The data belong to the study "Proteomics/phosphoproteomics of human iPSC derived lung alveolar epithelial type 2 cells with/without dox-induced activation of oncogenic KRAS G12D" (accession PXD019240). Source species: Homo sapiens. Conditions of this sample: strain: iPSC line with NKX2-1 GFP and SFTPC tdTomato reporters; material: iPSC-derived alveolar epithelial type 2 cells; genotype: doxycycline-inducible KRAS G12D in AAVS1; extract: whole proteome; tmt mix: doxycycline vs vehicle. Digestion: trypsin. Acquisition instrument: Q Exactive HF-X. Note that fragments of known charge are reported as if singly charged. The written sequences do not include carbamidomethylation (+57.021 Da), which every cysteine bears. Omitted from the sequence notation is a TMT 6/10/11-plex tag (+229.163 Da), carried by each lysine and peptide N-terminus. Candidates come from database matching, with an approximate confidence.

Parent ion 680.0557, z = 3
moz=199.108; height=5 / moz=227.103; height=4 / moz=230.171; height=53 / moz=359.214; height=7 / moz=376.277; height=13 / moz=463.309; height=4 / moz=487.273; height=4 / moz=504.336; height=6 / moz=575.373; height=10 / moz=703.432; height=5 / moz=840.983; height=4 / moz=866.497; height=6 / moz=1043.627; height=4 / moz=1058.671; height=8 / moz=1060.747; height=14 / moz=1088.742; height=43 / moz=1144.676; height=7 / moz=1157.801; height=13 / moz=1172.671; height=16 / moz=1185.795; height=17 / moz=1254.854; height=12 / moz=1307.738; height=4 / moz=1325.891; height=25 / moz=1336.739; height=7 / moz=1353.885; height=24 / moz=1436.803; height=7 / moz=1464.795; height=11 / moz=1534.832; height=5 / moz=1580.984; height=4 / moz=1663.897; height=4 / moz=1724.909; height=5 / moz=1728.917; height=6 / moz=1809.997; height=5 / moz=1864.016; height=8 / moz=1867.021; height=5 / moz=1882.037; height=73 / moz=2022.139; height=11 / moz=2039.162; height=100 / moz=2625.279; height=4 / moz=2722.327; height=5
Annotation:
tag ion 230.171
b1+ 359.214
y1+ 376.277
b2+ 487.273
y2+ 504.336
y3+ 575.373
y4+ 703.432
y5+ 866.497
b5+ 1043.627
a6+ 1144.676
b6+ 1172.671
b9+ 1534.832
Proposed sequence: EQAKQEYQAQK (confidence 90%)
Modifications: only the fixed ones
Precursor error: -0.5 ppm
Intensity explained: 24%
Bonds covered: 8 of 10
Protein: Small ribosomal subunit protein mS27 (MRPS27, Q92552)
Protein positions: 398-408
Species: Homo sapiens
Measured neutral mass: 2037.145 Da